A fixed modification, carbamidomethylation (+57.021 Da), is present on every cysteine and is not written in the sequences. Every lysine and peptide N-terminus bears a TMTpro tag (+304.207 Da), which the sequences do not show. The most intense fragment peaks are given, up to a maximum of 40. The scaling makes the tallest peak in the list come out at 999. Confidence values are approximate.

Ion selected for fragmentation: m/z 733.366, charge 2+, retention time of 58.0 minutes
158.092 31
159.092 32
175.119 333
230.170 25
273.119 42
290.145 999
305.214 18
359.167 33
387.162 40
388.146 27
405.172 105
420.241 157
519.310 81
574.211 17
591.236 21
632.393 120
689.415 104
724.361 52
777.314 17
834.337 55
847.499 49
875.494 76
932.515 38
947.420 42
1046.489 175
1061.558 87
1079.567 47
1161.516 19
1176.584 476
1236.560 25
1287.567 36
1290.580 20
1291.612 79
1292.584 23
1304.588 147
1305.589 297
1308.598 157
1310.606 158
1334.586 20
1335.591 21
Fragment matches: {"175.119": "y1 +R", "290.145": "y2 +D", "405.172": "y3 +N(+0.98)", "591.236": "y5 +GE", "777.314": "y6 +W", "834.337": "y7 +G", "947.420": "y8 +L", "1046.489": "y9 +V", "420.241": "b1 +D", "519.310": "b2 +V", "632.393": "b3 +L", "689.415": "b4 +G", "875.494": "b5 +W", "932.515": "b6 +G", "1061.558": "b7 +E", "1176.584": "b8 +N(+0.98)", "1291.612": "b9 +D", "158.092": "y1-NH3", "273.119": "y2-NH3", "387.162": "y3-H2O", "388.146": "y3-NH3", "574.211": "y5-NH3", "847.499": "a5", "724.361": "parent-H2O++", "159.092": "W immonium", "305.214": "cleaved tag"}
Plausible peptides:
#1 DVLGWGEN(+0.98)DR [near certain]
Modified residues: deamidation on N8
Calculated monoisotopic mass: 1464.7170 Da
Matched intensity: 76%
Bond coverage: 9 of 9
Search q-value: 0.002
Species: Mus musculus
Measured neutral mass: 1464.717 Da

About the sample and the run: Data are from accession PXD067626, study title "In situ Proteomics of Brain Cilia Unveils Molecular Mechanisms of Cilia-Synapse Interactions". The biological source of the sample is Mus musculus. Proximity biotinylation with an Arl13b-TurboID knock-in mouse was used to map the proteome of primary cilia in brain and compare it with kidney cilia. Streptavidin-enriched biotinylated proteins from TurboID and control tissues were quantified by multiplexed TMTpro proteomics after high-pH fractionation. The sample: extract: streptavidin-enriched biotinylated proteins; fraction: fraction 2. Proteins were digested with trypsin. Fragmentation | HCD.